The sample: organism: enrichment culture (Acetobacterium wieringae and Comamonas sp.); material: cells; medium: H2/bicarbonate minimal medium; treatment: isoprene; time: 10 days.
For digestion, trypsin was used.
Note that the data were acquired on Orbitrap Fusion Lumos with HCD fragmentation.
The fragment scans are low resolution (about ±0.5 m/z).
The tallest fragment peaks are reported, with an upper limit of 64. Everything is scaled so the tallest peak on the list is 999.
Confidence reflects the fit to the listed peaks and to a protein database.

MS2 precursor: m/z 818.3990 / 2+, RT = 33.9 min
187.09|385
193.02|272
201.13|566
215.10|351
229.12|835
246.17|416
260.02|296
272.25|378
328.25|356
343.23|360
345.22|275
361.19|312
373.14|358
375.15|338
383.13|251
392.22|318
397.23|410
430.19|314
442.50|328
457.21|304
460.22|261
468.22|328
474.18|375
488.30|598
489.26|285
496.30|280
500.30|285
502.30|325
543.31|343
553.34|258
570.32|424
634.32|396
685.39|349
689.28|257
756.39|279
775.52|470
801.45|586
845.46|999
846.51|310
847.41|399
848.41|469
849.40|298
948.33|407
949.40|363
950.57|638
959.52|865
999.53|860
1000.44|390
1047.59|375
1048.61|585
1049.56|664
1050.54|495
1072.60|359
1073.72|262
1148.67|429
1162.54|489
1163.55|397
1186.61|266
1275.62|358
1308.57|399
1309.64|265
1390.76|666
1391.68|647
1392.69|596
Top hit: AKEQLDAGADYLDLN, probability 99%
Mods: none | Calculated mass: 1634.7788 Da | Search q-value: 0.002 | Peptide ends: one end was not made by the enzyme | Order not fixed by the main ion series: A1-Q4, G8-D10, L14-N15
Peak annotations: 246.17 is y2, 361.19 is y3, 457.21 is b4, 474.18 is y4, 500.30 is b10(2+), 553.34 is b5-NH3, 570.32 is b5, 685.39 is b6, 756.39 is b7, 999.53 is b10, 1000.44 is b10 M+1, 1162.54 is b11, 1163.55 is b11 M+1, 1275.62 is b12, 1390.76 is b13, 1391.68 is b13 M+1